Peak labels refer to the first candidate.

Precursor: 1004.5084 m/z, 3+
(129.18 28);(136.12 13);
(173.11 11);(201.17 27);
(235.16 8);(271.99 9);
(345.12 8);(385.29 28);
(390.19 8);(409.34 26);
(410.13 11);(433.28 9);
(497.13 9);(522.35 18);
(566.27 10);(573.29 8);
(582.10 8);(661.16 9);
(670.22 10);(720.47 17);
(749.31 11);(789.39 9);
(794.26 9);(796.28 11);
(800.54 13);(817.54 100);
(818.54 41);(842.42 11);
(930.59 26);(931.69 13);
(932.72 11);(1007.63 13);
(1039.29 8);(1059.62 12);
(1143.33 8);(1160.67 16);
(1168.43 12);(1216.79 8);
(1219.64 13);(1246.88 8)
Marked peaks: 385.29 (y3), 522.35 (y4), 720.47 (y6), 817.54 (y7), 409.34 (y7++), 930.59 (y8), 1059.62 (y9), 1160.67 (y10), 201.17 (b2), 800.54 (y7-NH3), 173.11 (a2), 1219.64 (a12), 136.12 (Imm-Y), 818.54 (y7 isotope), 931.69 (y8 isotope)
Peptide candidates:
1. EAAENSLVAYKAASDIAM[Oxidation]TELPPTHPIR | 0.90
Monoisotopic mass: 3010.5070 Da
Error: -1.2 ppm
Share of listed intensity explained: 59%
Bonds covered: 8 of 27
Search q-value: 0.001
Measured neutral mass: 3010.503 Da

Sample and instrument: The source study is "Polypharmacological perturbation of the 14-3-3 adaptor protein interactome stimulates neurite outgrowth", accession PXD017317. The sample derives from Rattus norvegicus. Conditions of this sample: material: cortical neuron lysate; time: 7 days in vitro; extract: GST-14-3-3 epsilon pull-down. The proteins were cleaved with trypsin. Acquired on Orbitrap Fusion. MS2 resolution: low (0.5 m/z tolerance).